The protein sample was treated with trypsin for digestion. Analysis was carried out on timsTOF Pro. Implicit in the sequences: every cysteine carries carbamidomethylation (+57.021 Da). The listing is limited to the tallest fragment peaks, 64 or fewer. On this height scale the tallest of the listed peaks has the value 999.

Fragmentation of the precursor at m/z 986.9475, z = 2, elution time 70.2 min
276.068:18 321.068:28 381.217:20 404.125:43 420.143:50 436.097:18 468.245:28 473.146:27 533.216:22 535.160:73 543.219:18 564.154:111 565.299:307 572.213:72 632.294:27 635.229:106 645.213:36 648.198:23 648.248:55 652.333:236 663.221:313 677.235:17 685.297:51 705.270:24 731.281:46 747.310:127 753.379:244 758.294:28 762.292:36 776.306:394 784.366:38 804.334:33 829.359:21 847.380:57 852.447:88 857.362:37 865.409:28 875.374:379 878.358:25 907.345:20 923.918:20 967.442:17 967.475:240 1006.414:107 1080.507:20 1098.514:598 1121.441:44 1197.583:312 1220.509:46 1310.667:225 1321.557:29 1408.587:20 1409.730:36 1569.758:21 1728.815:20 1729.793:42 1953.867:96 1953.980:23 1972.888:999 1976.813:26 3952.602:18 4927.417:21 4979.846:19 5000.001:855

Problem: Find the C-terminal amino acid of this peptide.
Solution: Lysine, written K.

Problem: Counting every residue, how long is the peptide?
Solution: Peptide length = 18 residues.

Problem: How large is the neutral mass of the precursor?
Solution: The m/z less the proton mass (1.00728), all multiplied by 2, is 1971.880 Da.

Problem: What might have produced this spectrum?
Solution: GADCCVLVMDVTSPSSFK
Probability correct: 99%
Also possible: none in contention

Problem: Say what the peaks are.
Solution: 321.068 -> int CC | 381.217 -> y3 | 404.125 -> b4 | 436.097 -> int DCC | 468.245 -> y4 | 535.160 -> int DCCV | 564.154 -> b5 | 565.299 -> y5 | 635.229 -> a6 | 645.213 -> b6-18 | 652.333 -> y6 | 663.221 -> b6 | 753.379 -> y7 | 758.294 -> b7-18 | 776.306 -> b7 | 847.380 -> a8 | 852.447 -> y8 | 857.362 -> b8-18 | 865.409 -> y15(2+) | 875.374 -> b8 | 967.475 -> y9 | 1006.414 -> b9 | 1080.507 -> y10-18 | 1098.514 -> y10 | 1121.441 -> b10 | 1197.583 -> y11 | 1220.509 -> b11 | 1310.667 -> y12 | 1321.557 -> b12 | 1408.587 -> b13 | 1409.730 -> y13 | 1569.758 -> y14 | 1729.793 -> y15 | 1972.888 -> p

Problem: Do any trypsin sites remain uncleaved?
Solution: None were missed.

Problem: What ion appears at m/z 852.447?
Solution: The peak at m/z 852.447 is assigned to y8, which represents the last 8 residues (VTSPSSFK), charge 1+.

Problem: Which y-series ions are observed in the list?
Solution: y3, y4, y5, y6, y7, y8, y9, y10, y11, y12, y13, y14 and y15.